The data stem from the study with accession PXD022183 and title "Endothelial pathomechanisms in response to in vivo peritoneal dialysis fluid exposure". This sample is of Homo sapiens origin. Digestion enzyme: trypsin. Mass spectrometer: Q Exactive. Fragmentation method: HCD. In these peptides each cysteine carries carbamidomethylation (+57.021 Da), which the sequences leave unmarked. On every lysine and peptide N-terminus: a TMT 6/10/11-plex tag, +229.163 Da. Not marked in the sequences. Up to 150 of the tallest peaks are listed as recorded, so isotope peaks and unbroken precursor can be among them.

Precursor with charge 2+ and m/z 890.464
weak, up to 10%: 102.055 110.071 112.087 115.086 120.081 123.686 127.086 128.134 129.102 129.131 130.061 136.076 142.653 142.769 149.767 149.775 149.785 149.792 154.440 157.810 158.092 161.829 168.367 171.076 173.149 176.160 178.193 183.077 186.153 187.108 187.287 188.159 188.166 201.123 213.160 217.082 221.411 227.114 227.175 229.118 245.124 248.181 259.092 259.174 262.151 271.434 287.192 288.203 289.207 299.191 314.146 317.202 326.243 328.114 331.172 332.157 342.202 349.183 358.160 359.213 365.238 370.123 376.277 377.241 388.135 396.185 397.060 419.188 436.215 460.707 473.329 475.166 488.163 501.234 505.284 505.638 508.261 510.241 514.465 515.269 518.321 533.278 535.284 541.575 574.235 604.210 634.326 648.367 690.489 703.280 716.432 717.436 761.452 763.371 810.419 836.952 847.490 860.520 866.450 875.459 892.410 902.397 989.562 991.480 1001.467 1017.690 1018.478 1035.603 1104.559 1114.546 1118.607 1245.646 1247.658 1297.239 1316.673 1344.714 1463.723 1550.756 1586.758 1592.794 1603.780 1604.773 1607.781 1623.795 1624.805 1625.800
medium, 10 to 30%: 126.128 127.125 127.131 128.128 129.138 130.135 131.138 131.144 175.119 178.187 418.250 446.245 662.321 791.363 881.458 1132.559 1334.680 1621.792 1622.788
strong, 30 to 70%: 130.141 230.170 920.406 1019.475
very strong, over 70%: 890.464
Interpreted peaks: y1 (175.119); y2 (262.151); y3 (349.183); y4 (436.215); y5 (535.284); y6 (648.367); y7 (761.452); y8 (860.520); y9 (989.562); y10 (1118.607); y11 (1247.658); y12 (1334.680); y13 (1463.723); b1 (317.202); b2 (446.245); b3 (533.278); b4 (662.321); b5 (791.363); b6 (920.406); b7 (1019.475); b8 (1132.559); b9 (1245.646); b10 (1344.714); y1-NH3 (158.092); y2-NH3 (245.124); y3-H2O (331.172); y3-NH3 (332.157); y4-NH3 (419.188); y12-H2O (1316.673); b3-H2O (515.269); b6-H2O (902.397); b7-H2O (1001.467); b8-H2O (1114.546); a1 (289.207); a2 (418.250); a3 (505.284); a4 (634.326); a5 (763.371); a6 (892.410); a7 (991.480); a8 (1104.559); parent-H2O^2 (881.458); parent^2 (890.464); int(VS) (187.108); int(EV-CO) (201.123); int(VL) (213.160); int(ES) (217.082); int(LL) (227.175); int(EV) (229.118); int(EE) (259.092); int(VLL) (326.243); int(EVL) (342.202); int(EEV) (358.160); int(EEE-H2O) (370.123); int(EEE) (388.135); int(ESEE) (475.166); immonium E (102.055); immonium R-NH3 (112.087); cleaved tag (230.170); reporter (126.128); reporter (127.125); reporter (127.131); reporter (128.128); reporter (128.134); reporter (129.131); reporter (129.138); reporter (130.135); reporter (130.141); reporter (131.138); reporter (131.144)
Best match: SESEEEVLLVSSSR
Conf.: 0.99
Elemental formula: C71[13C]4H127N18[15N]O30; Calculated mass: 1778.9101 Da; Observed mass: 1778.913 Da